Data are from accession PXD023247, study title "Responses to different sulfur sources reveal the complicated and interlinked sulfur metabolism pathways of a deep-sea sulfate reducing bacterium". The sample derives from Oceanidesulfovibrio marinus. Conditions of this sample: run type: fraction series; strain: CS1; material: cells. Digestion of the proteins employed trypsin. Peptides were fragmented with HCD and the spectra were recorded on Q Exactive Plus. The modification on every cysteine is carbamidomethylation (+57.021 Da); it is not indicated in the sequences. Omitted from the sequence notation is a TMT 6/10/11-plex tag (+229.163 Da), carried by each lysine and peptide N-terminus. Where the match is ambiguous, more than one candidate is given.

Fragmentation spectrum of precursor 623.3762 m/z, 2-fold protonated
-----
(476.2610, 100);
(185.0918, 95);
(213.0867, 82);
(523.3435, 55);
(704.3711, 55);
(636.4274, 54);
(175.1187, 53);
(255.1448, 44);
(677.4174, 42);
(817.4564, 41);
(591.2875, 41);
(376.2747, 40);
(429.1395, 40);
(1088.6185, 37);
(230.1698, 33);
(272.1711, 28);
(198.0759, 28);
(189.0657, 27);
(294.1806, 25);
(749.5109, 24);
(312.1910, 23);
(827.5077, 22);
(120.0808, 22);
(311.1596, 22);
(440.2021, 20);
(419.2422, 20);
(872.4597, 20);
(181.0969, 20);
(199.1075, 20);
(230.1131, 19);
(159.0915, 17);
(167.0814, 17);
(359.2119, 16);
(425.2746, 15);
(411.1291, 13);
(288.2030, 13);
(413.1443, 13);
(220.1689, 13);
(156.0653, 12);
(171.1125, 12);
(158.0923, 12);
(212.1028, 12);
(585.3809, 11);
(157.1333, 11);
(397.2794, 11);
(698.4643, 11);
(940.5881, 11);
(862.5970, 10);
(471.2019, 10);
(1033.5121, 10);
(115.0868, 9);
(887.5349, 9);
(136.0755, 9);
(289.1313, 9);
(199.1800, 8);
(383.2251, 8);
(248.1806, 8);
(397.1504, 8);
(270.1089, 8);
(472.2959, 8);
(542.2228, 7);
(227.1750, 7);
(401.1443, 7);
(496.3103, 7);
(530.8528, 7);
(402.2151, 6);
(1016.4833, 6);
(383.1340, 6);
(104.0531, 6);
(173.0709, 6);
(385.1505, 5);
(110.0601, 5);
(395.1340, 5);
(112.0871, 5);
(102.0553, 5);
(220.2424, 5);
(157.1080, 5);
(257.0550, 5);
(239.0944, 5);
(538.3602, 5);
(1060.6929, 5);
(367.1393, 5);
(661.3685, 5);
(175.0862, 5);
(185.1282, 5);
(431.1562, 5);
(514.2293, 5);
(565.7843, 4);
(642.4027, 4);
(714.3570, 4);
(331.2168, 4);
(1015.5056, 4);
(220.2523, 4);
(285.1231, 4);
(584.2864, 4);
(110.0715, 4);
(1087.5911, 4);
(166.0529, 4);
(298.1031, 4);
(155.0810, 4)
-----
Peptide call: ELLLELMR (0.90)
Modifications: only the fixed ones | Molecular formula: C53[13C]4H101N12[15N]O15S | Theoretical neutral mass: 1244.7365 Da | Matched intensity: 15% | Protein match: histidine kinase (DQK91_19315, A0A6P1ZBL6) | Protein positions: 225-232 | Taxon: Oceanidesulfovibrio marinus
Assignments: 175.12: y1; 419.24: y3; 661.37: y5; 887.53: y7; 359.21: b1; 472.30: b2; 585.38: b3; 698.46: b4; 827.51: b5; 940.59: b6; 157.11: y1-H2O; 158.09: y1-NH3; 289.13: y2-NH3; 402.22: y3-NH3; 331.22: a1; 102.06: imm. E; 104.05: imm. M; 112.09: imm. R-NH3; 230.17: intact tag